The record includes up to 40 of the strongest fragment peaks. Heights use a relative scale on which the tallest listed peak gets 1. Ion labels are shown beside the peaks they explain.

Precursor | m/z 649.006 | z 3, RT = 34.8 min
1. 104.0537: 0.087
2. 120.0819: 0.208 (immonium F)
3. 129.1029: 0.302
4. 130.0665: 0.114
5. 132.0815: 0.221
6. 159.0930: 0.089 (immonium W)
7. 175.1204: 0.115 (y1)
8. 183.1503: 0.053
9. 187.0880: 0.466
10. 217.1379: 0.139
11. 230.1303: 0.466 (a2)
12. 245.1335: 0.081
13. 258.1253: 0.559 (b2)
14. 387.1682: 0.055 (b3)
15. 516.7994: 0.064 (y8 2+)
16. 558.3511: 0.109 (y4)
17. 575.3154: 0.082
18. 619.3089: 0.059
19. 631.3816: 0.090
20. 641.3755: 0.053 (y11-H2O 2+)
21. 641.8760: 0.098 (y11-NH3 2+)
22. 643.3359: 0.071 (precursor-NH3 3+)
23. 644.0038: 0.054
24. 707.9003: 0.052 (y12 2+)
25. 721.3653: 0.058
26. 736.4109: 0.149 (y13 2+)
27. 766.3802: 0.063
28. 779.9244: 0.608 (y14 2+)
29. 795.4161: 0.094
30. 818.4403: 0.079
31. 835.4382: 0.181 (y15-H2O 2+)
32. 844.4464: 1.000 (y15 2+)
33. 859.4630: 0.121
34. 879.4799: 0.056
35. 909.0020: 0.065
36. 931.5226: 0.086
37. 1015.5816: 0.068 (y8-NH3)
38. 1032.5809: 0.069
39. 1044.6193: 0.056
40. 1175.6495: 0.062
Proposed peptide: AWESGDPGIVFLDRINR
Probability correct: 0.90
Competing matches: n/a
Modifications: none | Monoisotopic mass: 1943.9854 Da | Cleavages seen: 7 of 16 | Protein: Ribonucleoside-diphosphate reductase (C3Y92_19175, A0A4P6HQG1) | Neutral mass: 1943.996 Da | Order not fixed by the main ion series: A1-W2, D6-I9, V10-D13, R14-N16

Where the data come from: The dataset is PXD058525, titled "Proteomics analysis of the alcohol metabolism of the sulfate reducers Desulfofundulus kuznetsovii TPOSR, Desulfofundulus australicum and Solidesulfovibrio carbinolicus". Sample conditions: material: cells; genotype: wild type; treatment: electron donor: ethanol; dose: 20 mM; medium: sulfate basal medium with cobalt and vitamin B12; time: mid-exponential phase. Proteins were proteolysed with trypsin. Fragmentation by HCD; spectra measured on Orbitrap Exploris 480.